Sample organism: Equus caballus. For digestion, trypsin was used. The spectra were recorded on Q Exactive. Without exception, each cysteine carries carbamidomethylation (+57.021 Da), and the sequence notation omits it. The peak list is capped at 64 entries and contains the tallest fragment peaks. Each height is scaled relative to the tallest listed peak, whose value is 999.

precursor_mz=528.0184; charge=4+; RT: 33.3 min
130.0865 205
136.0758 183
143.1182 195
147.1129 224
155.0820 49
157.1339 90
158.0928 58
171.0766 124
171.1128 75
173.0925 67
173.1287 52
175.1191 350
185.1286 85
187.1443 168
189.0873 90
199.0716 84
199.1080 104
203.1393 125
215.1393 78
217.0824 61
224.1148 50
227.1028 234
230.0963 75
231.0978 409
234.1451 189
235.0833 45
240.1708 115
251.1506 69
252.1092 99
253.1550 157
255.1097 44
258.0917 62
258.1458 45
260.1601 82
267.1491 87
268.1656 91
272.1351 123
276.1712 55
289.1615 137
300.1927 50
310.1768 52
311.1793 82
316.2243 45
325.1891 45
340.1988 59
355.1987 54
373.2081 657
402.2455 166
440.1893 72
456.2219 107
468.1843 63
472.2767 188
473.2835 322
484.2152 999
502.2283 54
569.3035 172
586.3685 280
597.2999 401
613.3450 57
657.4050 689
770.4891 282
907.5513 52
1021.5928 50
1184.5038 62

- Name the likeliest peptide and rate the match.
  1. ESERLPCSENHLALALNR | 0.99

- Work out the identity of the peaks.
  [(157.1339, "int(LA-CO)"), (158.0928, "y1-NH3"), (175.1191, "y1"), (185.1286, "int(LA)"), (189.0873, "a2"), (199.0716, "b2-H2O"), (217.0824, "b2"), (224.1148, "int(NH-CO)"), (230.0963, "int(PC-CO)"), (251.1506, "int(HL)"), (252.1092, "int(NH)"), (258.0917, "int(PC)"), (272.1351, "y2-NH3"), (289.1615, "y2"), (402.2455, "y3"), (468.1843, "int(SENH)"), (473.2835, "y4"), (484.2152, "b4-H2O"), (502.2283, "b4"), (586.3685, "y5"), (597.2999, "b5-H2O"), (657.4050, "y6"), (770.4891, "y7"), (907.5513, "y8"), (1021.5928, "y9"), (1184.5038, "b10-H2O")]

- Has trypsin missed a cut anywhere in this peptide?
  1 found, after R4.

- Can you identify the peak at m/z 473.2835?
  It is y4 at m/z 473.2835: the last 4 residues (ALNR), charge 1+.

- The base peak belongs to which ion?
  You are looking at b4-H2O at m/z 484.2152, which corresponds to the first 4 residues (ESER), charge 1+ after loss of water.